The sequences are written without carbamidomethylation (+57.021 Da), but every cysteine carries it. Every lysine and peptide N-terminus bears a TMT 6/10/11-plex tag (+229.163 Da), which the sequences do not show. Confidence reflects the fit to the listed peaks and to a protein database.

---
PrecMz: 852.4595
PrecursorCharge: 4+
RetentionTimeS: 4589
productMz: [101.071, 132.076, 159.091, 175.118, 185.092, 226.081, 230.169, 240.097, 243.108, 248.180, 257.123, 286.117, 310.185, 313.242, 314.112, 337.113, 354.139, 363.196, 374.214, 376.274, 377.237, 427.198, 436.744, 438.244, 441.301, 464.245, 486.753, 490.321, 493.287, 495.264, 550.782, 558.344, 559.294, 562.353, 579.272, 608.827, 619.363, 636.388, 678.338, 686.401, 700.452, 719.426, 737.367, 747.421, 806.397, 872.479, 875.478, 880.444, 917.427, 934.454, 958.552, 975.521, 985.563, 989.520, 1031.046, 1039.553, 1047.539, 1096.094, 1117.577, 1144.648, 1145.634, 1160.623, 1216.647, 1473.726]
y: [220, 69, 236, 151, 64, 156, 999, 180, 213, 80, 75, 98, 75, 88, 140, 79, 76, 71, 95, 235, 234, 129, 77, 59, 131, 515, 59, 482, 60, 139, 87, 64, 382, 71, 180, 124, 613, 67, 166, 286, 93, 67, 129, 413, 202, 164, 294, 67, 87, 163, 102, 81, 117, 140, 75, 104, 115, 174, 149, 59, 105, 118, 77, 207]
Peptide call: FLEQQNQVLQTKW[Oxidation]ELLQQVDTSTR
Conf.: medium
Identified fragments: {"101.07": "Q immonium", "159.09": "W immonium", "175.12": "y1", "230.17": "cleaved tag", "243.11": "int. QN", "257.12": "int. QQ", "363.20": "y3", "377.24": "b1", "464.25": "y4", "490.32": "b2", "579.27": "y5", "619.36": "b3", "678.34": "y6", "700.45": "int. LQTK", "719.43": "a4", "737.37": "y12-H2O++", "747.42": "b4", "806.40": "y7", "875.48": "b5", "917.43": "y8-NH3", "934.45": "y8", "958.55": "b12++", "975.52": "y14++", "989.52": "b6", "1031.05": "y15-NH3++", "1039.55": "y15++", "1047.54": "y9", "1096.09": "y16++", "1117.58": "b7", "1145.63": "y17++", "1160.62": "y10", "1216.65": "b8", "1473.73": "y12-H2O"}

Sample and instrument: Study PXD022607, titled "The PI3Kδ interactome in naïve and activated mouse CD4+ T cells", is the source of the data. Derived from Mus musculus. Proteolysis: trypsin. Mass spectrometer Q Exactive Plus, fragmentation HCD.